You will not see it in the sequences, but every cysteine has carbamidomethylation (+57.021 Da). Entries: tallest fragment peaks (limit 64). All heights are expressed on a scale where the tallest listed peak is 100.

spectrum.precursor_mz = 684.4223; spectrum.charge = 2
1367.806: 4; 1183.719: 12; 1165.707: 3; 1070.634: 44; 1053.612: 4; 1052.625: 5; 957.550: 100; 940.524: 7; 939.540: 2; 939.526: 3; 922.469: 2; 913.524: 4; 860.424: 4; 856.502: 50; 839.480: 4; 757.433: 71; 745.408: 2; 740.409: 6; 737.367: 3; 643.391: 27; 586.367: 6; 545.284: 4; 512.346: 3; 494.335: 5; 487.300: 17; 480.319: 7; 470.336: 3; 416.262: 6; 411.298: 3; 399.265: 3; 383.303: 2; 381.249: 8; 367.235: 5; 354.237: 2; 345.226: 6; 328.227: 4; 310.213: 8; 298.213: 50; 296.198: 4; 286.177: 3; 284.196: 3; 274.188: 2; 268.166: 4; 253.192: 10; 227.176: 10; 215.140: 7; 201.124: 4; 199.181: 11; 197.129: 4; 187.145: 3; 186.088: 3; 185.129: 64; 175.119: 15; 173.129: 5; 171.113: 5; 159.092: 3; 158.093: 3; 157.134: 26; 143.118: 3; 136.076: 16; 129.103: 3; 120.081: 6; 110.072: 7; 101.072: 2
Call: ALLLTVNGVAAGLR [confident, 99%]
PTMs: none | Elemental formula: C61H110N18O17 | Calculated monoisotopic mass: 1366.8296 Da | Matched intensity: 82% | Bond coverage: 11 of 13 | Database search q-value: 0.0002 | Residues whose order the peaks leave open: A1-L2, G12-L13
Fragment ions: y1 175.119 | y3 345.226 | y4 416.262 | y5 487.300 | y6 586.367 | y7 643.391 | y8 757.433 | y9 856.502 | y10 957.550 | y11 1070.634 | y12 1183.719 | b2 185.129 | b3 298.213 | b4 411.298 | b5 512.346 | y1-NH3 158.093 | y8-NH3 740.409 | y9-NH3 839.480 | y10-H2O 939.540 | y10-NH3 940.524 | y11-H2O 1052.625 | y11-NH3 1053.612 | y12-H2O 1165.707 | b5-H2O 494.335 | a2 157.134 | a4 383.303 | VA-CO internal 143.118 | VA internal 171.113 | TV-CO internal 173.129 | LT-CO internal 187.145 | LT-H2O internal 197.129 | LL-CO internal 199.181 | TV internal 201.124 | LT internal 215.140 | LL internal 227.176

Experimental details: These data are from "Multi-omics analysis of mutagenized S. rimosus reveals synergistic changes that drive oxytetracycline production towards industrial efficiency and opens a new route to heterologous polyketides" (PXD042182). Organism of origin: Streptomyces rimosus subsp. rimosus. Recorded for this sample: material: cells. Digest: trypsin. Spectrometer: Q Exactive HF. Where isotope peaks gave a fragment's charge, it was converted to its singly charged m/z.